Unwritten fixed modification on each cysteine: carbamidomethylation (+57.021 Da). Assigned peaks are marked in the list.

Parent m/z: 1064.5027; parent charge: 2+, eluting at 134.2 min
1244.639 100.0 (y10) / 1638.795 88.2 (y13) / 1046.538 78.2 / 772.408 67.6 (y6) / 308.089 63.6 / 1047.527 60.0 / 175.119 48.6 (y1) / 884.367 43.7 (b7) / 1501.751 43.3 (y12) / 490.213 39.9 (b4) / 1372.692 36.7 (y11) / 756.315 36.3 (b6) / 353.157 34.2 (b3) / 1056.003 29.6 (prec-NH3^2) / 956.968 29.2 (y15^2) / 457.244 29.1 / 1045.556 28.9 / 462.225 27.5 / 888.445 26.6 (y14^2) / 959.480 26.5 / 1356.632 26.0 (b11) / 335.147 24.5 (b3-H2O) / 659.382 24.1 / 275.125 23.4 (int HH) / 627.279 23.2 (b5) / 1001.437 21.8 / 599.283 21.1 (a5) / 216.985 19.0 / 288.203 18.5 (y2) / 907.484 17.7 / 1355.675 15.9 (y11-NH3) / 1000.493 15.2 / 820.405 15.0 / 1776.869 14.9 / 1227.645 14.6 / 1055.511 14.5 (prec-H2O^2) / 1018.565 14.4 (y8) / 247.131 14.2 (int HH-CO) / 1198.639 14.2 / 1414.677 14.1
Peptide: SQHHHEQPEFVPYSHLR - 90%
Error: -5.9 ppm
Explained intensity: 63%
Cleavages seen: 10 of 16
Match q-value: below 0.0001
Source protein: Cytochrome c oxidase subunit 6A1, mitochondrial isoform X1 (cox6a1, A0AC58G6A6)
Protein positions: 111-127
Species: Danio rerio
Observed mass: 2126.991 Da
Residues whose order the peaks leave open: S1-Q2, P8-E9, F10-V11, P12-H15

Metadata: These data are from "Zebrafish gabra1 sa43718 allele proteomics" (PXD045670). Sample origin: Danio rerio. Proteomics of whole brain homogenates from zebrafish larvae carrying the gabra1 sa43718 nonsense allele compared with wildtype siblings. Pools of nine brains per genotype with two biological replicates were analysed to find proteins with abnormal expression after loss of gabra1 function. Sample details: material: whole brain homogenate. Proteins were proteolysed with trypsin. Tandem mass spectra were obtained on Q Exactive.